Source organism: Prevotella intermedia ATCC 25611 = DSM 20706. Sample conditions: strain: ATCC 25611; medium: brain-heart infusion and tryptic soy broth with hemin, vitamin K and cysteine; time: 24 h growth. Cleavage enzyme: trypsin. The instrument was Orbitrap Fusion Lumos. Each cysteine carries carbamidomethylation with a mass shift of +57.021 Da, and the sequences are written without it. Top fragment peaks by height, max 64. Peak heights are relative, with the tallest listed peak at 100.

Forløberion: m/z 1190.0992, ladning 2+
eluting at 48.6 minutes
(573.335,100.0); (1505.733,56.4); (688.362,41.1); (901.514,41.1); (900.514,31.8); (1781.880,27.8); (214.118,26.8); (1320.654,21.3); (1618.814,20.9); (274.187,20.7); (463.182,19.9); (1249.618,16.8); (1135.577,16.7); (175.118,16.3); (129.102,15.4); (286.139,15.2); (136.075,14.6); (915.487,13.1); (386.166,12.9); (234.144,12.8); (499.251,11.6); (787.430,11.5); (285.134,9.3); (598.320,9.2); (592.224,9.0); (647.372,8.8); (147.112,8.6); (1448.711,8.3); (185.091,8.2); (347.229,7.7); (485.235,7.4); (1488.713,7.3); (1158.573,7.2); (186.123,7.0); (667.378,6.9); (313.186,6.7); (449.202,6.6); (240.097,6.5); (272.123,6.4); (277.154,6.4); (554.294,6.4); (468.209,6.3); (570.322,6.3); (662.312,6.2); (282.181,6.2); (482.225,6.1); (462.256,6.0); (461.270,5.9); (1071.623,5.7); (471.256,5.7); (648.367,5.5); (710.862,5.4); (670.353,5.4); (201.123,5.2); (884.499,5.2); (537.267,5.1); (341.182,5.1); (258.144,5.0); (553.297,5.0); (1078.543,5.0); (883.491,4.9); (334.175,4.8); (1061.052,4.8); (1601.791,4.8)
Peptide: VNVDGIYLGQANGYQVN(+0.98)GLEVR
Reliability: 0.99
PTMs: deamidation on N17
Molecular formula: C104H163N29O35
Theoretical neutral mass: 2378.1866 Da
Precursor error: -1.2 ppm
Backbone bonds with an ion: 17 of 21
Observed mass: 2378.184 Da
Interpreted peaks:
(573.335,100.0) "y5"; (1505.733,56.4) "y14"; (688.362,41.1) "y6"; (901.514,41.1) "?"; (900.514,31.8) "?"; (1781.880,27.8) "y16"; (214.118,26.8) "b2"; (1320.654,21.3) "y12"; (1618.814,20.9) "y15"; (274.187,20.7) "y2"; (463.182,19.9) "?"; (1249.618,16.8) "y11"; (1135.577,16.7) "y10"; (175.118,16.3) "y1"; (129.102,15.4) "?"; (286.139,15.2) "int(DGI)"; (136.075,14.6) "Imm-Y"; (915.487,13.1) "y8"; (386.166,12.9) "int(NVDG)"; (234.144,12.8) "?"; (499.251,11.6) "?"; (787.430,11.5) "y7"; (285.134,9.3) "?"; (598.320,9.2) "b6"; (592.224,9.0) "?"; (647.372,8.8) "?"; (147.112,8.6) "?"; (1448.711,8.3) "y13"; (185.091,8.2) "?"; (347.229,7.7) "?"; (485.235,7.4) "b5"; (1488.713,7.3) "y14-NH3"; (1158.573,7.2) "?"; (186.123,7.0) "a2"; (667.378,6.9) "?"; (313.186,6.7) "b3"; (449.202,6.6) "int(DGIY)"; (240.097,6.5) "?"; (272.123,6.4) "int(VDG)"; (277.154,6.4) "int(IY)"; (554.294,6.4) "?"; (468.209,6.3) "b5-NH3"; (570.322,6.3) "a6"; (662.312,6.2) "?"; (282.181,6.2) "?"; (482.225,6.1) "?"; (462.256,6.0) "?"; (461.270,5.9) "?"; (1071.623,5.7) "?"; (471.256,5.7) "?"; (648.367,5.5) "?"; (710.862,5.4) "?"; (670.353,5.4) "y6-H2O"; (201.123,5.2) "?"; (884.499,5.2) "?"; (537.267,5.1) "?"; (341.182,5.1) "?"; (258.144,5.0) "?"; (553.297,5.0) "?"; (1078.543,5.0) "y9"; (883.491,4.9) "?"; (334.175,4.8) "int(GIY)"; (1061.052,4.8) "?"; (1601.791,4.8) "y15-NH3"